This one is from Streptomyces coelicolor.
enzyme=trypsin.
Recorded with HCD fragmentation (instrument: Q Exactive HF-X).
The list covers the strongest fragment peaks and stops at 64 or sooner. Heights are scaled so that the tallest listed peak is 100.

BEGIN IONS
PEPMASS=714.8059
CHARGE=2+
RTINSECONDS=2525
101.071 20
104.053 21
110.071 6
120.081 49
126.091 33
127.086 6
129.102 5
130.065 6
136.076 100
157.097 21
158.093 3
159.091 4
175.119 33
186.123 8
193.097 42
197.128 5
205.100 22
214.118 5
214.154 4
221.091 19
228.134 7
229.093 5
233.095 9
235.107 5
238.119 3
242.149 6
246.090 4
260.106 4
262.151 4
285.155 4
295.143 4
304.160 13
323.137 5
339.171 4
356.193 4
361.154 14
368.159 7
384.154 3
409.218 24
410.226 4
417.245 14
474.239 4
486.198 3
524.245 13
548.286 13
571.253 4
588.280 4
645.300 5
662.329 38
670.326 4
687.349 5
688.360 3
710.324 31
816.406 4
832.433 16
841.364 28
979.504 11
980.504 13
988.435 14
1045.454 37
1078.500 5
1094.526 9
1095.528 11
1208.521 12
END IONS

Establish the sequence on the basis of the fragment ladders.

Precursor m/z 714.8059, charge 2+, neutral mass 1427.597 Da.

y series, read from the C-terminus, starting from water plus a proton (19.018):
y1 175.119: +156.101 = R
y2 262.151: +87.032 = S
y3 409.218: +147.067 = F
y4 524.245: +115.027 = D
y5 710.324: +186.079 = W
y6 841.364: +131.040 = M
y7 988.435: +147.071 = F
y8 1045.454: +57.019 = G
y9 1208.521: +163.067 = Y
Whole peptide (MH+) minus the last y ion: 220.08 = a gap, perhaps G + Y

The b series goes from the N-terminus, and its starting value is a proton (1.007):
b2 221.091: +220.084 = a gap, perhaps G + Y
b3 384.154: +163.063 = Y

The steps fix <gap 220.084>YGFMWDFSR, where a mass stands for residues that they leave open.

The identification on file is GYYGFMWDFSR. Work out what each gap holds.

- GY: calculated 220.085, observed 220.084
Whole peptide: calculated 1427.597 Da, measured 1427.597.

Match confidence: firm
Identified fragments:
104.05	imm(M)
120.08	imm(F)
136.08	imm(Y)
158.09	y1-NH3
159.09	imm(W)
175.12	y1
193.10	a2
221.09	b2
235.11	int(FS)
262.15	y2
368.16	int(YGF)
384.15	b3
409.22	y3
524.25	y4
710.32	y5
841.36	y6
988.44	y7
1045.45	y8
1208.52	y9